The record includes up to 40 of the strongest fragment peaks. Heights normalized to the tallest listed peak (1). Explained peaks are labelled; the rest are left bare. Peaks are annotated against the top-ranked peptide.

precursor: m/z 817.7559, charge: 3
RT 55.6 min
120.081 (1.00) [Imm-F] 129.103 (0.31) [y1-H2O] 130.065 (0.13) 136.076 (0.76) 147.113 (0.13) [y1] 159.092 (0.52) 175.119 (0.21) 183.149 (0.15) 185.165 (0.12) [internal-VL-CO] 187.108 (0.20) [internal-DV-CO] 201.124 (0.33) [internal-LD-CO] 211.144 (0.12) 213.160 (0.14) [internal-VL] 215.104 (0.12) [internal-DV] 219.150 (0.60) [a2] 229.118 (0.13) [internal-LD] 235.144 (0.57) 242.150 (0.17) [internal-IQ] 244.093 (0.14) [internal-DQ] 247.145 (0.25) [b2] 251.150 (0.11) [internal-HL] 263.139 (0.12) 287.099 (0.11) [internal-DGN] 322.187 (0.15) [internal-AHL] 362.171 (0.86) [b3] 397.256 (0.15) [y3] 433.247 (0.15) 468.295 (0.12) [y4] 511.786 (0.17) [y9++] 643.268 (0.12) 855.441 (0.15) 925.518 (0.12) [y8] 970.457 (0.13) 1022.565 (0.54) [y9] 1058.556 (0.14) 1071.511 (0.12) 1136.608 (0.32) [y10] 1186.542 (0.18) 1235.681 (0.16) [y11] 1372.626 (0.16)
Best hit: VFDVLDQDGNIVNPSEIQAHLK [probable]
Mods: none
Chemical formula: C108H171N29O36
Mass error: +0.7 ppm
Taxon: Mus musculus
Cleavage: one end was not made by the enzyme
Order not fixed by the main ion series: V1-F2, V4-I11, S15-Q18, H20-L21

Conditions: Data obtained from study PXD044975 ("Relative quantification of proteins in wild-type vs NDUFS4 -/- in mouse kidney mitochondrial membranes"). The sample material stems from Mus musculus. Recorded for this sample: material: kidney mitochondrial membranes; genotype: Ndufs4 knockout (-/-); health: Leigh syndrome model; time: age 4-5 weeks. The proteins were cleaved with trypsin. Run on Q Exactive HF, fragmented with HCD.